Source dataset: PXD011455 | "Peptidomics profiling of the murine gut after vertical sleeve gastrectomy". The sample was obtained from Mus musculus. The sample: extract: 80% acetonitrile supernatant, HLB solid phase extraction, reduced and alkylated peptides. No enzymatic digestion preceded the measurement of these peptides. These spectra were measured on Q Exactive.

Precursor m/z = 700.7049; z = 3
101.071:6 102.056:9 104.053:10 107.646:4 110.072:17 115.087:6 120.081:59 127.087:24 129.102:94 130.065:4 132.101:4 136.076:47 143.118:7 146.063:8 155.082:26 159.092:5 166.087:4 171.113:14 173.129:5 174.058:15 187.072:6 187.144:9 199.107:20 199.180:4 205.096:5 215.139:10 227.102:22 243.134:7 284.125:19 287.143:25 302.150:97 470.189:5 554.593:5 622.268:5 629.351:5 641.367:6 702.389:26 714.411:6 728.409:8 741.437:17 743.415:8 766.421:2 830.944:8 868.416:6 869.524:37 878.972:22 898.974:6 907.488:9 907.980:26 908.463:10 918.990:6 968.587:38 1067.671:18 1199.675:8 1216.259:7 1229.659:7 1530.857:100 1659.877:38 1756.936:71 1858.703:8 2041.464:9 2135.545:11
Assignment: [+42.0106]-MLGPEGGEGYVVKLRGLPW
How sure: 99%
Lower-ranked matches: none in contention
PTMs: acetylation on the N-terminus
Elemental formula: C97H150N24O26S
Calculated monoisotopic mass: 2099.0874 Da
Bonds covered: 11 of 18
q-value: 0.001
Protein: Heterogeneous nuclear ribonucleoprotein F (Hnrnpf, Q9Z2X1)
Protein positions: 2-20
Species: Mus musculus
Neutral mass: 2099.093 Da
Residues whose order the peaks leave open: G6-Y10, L14-L17
Marked peaks: 205.096 [y1 +W]; 302.150 [y2 +P]; 741.437 [y6]; 869.524 [y7 +K]; 968.587 [y8 +V]; 1067.671 [y9 +V]; 1530.857 [y14]; 1659.877 [y15 +E]; 1756.936 [y16 +P]; 878.972 [y16^2]; 907.488 [y17^2 +G]; 174.058 [b1 +[+42.0106]-M]; 287.143 [b2 +L]; 728.409 [y13-18^2]; 898.974 [y17-17^2]; 146.063 [a1]; 127.087 [internal GP-28]; 143.118 [internal LG-28]; 155.082 [internal GP]; 171.113 [internal LG]; 187.072 [internal EG]; 199.107 [internal PE-28]; 227.102 [internal PE]; 284.125 [internal GPE]; 470.189 [internal PEGGE]; 102.056 [immonium E]; 104.053 [immonium M]; 136.076 [immonium Y]; 159.092 [immonium W]